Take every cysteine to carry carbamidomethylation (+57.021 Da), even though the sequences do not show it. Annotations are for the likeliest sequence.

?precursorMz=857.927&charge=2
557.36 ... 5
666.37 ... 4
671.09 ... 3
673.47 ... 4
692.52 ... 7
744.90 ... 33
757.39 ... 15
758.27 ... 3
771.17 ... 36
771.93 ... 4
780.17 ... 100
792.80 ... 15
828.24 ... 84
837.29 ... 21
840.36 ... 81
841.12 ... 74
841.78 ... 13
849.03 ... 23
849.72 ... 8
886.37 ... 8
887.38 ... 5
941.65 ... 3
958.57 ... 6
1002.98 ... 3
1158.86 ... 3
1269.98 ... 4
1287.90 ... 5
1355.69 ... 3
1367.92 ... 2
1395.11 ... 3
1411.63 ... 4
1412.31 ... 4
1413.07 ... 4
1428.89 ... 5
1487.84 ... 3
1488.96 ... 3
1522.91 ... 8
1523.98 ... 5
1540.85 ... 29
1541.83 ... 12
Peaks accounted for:
y8 958.57
y13 1487.84
y14++ +A 780.17
b5 557.36
b7 +AE 757.39
b8 +E 886.37
b13 1411.63
b14 +E 1540.85
y8-NH3 941.65
b14-H2O 1522.91
b14++ or y14-H2O++ 771.17
prec-H2O++ 849.03
b7 isotope 758.27
b8 isotope 887.38
y13 isotope 1488.96
b14-H2O isotope 1523.98
b14 isotope 1541.83
Top hit: RAAEEAEEARVQAER 99%
Modified residues: none
Molecular formula: C68H115N25O27
Calculated mass: 1713.8394 Da
Share of listed intensity explained: 41%
Source protein: Plectin (PLEC, Q15149)
Organism: Homo sapiens
Measured neutral mass: 1713.839 Da

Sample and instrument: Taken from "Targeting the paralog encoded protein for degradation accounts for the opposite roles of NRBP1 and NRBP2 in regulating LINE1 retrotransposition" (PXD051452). Origin (species): Homo sapiens. Enzyme: trypsin. Expect fragment mass errors of up to 0.5 m/z.